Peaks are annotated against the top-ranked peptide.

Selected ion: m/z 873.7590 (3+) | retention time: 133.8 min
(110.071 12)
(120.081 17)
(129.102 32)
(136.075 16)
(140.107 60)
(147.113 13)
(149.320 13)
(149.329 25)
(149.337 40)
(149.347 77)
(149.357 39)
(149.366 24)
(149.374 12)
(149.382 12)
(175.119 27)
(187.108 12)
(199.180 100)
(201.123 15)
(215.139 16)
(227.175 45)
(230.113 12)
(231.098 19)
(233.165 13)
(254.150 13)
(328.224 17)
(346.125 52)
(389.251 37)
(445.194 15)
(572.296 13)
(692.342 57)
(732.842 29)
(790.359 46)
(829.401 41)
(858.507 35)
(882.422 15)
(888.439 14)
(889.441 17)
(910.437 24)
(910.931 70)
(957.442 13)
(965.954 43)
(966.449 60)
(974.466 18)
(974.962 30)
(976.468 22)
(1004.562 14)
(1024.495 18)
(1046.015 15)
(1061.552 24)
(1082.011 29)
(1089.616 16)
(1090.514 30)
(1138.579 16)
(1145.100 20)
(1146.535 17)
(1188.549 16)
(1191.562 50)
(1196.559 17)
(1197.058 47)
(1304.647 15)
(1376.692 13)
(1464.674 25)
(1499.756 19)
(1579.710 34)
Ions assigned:
mz,ion
110.071,imm(H)
120.081,imm(F)
175.119,y1
199.180,a2
215.139,int. IT
227.175,b2
231.098,int. TE
328.224,b3
346.125,int. TED
389.251,y3
445.194,int. TEDV
572.296,b5
692.342,y6
732.842,y12++
829.401,y7
882.422,y14++
910.931,y15++
965.954,y16-H2O++
966.449,y16-NH3++
974.962,y16++
976.468,y8
1024.495,y17++
1082.011,y18++
1090.514,y9
1138.579,b10-NH3
1146.535,y19++
1188.549,y20-NH3++
1191.562,y10
1197.058,y20++
1304.647,y11
1464.674,y12
Possible peptides:
1. LITEDVQGK[+57.0215]NC[+57.0215]LTNFHGMDLTR - 75%
Observed mass: 2618.255 Da

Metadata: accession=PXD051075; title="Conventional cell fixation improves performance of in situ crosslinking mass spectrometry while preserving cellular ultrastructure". The study covers Escherichia coli and Homo sapiens. Sample conditions: strain: A549; material: cells; treatment: 4% formaldehyde fixation; dose: 1 mM labeling reagent; time: 30 min labeling; medium: Ham's F-12K with 10% FBS. Digestion was done with trypsin. Spectra from Orbitrap Eclipse, fragmentation method HCD.